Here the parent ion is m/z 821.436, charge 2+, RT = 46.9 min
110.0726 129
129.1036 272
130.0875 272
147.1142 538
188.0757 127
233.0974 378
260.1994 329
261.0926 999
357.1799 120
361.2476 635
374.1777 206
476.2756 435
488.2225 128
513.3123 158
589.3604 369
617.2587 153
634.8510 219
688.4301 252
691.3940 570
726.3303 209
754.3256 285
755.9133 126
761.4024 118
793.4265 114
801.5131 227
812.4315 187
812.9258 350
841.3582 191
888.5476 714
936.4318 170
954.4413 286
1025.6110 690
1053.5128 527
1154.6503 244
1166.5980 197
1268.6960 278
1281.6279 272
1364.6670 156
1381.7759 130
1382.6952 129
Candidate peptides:
1. MELNEHSLVIDTLK	confident, 99%
Mods: none
Bond coverage: 13 of 13
Order not shown by the fragments: none
Assigned peaks: 110.0726 is imm. H; 129.1036 is y1-18; 130.0875 is y1-17; 147.1142 is y1; 233.0974 is a2; 260.1994 is y2; 261.0926 is b2; 357.1799 is int ELN; 361.2476 is y3; 374.1777 is b3; 476.2756 is y4; 488.2225 is b4; 513.3123 is y9^2+; 589.3604 is y5; 634.8510 is y11^2+; 688.4301 is y6; 691.3940 is y12^2+; 726.3303 is a6; 754.3256 is b6; 755.9133 is y13^2+; 801.5131 is y7; 812.4315 is prec-18^2+; 812.9258 is prec-17^2+; 841.3582 is b7; 888.5476 is y8; 936.4318 is b8-18; 954.4413 is b8; 1025.6110 is y9; 1053.5128 is b9; 1154.6503 is y10; 1166.5980 is b10; 1268.6960 is y11; 1281.6279 is b11; 1364.6670 is b12-18; 1381.7759 is y12

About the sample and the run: Organism(s): Homo sapiens. MS2 fragmentation method: HCD.